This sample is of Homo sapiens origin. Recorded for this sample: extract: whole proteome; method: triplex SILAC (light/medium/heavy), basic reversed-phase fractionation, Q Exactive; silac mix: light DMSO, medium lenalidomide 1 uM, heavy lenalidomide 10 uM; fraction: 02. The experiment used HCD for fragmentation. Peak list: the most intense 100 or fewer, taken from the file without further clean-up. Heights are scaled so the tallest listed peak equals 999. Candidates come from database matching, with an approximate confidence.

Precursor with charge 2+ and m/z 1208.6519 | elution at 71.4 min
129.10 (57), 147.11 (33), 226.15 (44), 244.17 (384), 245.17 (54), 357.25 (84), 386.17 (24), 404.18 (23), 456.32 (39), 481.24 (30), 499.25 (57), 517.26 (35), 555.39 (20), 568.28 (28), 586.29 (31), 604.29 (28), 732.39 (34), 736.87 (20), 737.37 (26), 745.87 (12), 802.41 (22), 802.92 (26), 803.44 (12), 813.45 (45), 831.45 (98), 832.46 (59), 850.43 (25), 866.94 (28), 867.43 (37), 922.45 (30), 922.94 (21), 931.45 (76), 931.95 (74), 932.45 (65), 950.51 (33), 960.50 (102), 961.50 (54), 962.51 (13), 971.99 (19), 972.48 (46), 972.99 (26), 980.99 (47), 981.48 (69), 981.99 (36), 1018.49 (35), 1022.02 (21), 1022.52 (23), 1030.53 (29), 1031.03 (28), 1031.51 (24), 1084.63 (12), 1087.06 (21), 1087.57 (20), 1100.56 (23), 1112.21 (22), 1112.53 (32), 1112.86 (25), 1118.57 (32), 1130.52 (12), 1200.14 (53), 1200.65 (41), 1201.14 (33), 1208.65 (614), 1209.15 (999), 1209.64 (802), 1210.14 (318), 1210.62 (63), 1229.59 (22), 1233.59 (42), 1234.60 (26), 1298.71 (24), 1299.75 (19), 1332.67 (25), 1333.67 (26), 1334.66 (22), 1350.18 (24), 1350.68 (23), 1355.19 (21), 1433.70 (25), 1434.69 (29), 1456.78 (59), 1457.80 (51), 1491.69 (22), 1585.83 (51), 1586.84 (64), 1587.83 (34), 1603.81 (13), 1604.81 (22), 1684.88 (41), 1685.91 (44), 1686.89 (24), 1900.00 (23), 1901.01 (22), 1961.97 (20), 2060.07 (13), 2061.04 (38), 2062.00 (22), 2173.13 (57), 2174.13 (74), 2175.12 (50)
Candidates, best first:
1. SGSATLSKVEGTDVTGIEEVVIPK: confident
Error: +6.1 ppm | Intensity explained: 89% | Bond coverage: 18 of 23 | Protein: Small ribosomal subunit protein mS39 (PTCD3, Q96EY7) | Location: 38-61 | Precursor neutral mass: 2415.289 Da | Order not shown by the fragments: S1-T5, G11-T12
Fragment ions: y1-H2O (129.10), y1 (147.11), y2-H2O (226.15), y2 (244.17), y2+i (245.17), y3 (357.25), b5-H2O (386.17), b5 (404.18), y4 (456.32), b6-H2O (499.25), b6 (517.26), y5 (555.39), b7-H2O (586.29), b7 (604.29), b8 (732.39), b16-H2O^2 (736.87), b16-NH3^2 (737.37), b16^2 (745.87), b17^2 (802.41), b17^2+i (802.92), b9-H2O (813.45), b9 (831.45), b9+i (832.46), b18^2 (866.94), b19-H2O^2 (922.45), b19-H2O^2+i (922.94), b19^2 (931.45), b19^2+i (931.95), b19^2+2i (932.45), y18^2 (950.51), b10 (960.50), b10+i (961.50), b10+2i (962.51), b20-H2O^2 (971.99), b20-NH3^2 (972.48), b20-NH3^2+i (972.99), b20^2 (980.99), b20^2+i (981.48), b20^2+2i (981.99), b21-NH3^2 (1022.02), b21-NH3^2+i (1022.52), b21^2 (1030.53), b21^2+i (1031.03), y10 (1084.63), b22^2 (1087.06), b12-H2O (1100.56), b12 (1118.57), parent-NH3^2 (1200.14), parent-NH3^2+i (1200.65), parent-NH3^2+2i (1201.14), parent^2 (1208.65), parent^2+i (1209.15), parent^2+2i (1209.64), parent^2+3i (1210.14), b13 (1233.59), b13+i (1234.60), y12 (1298.71), b14 (1332.67), b14+i (1333.67), b14+2i (1334.66), b15 (1433.70), b15+i (1434.69), y14 (1456.78), y15 (1585.83), y15+i (1586.84), b17 (1603.81), b17+i (1604.81), y16 (1684.88), y18 (1900.00), y18+i (1901.01), b21 (2060.07), b22 (2173.13), b22+i (2174.13), b22+2i (2175.12)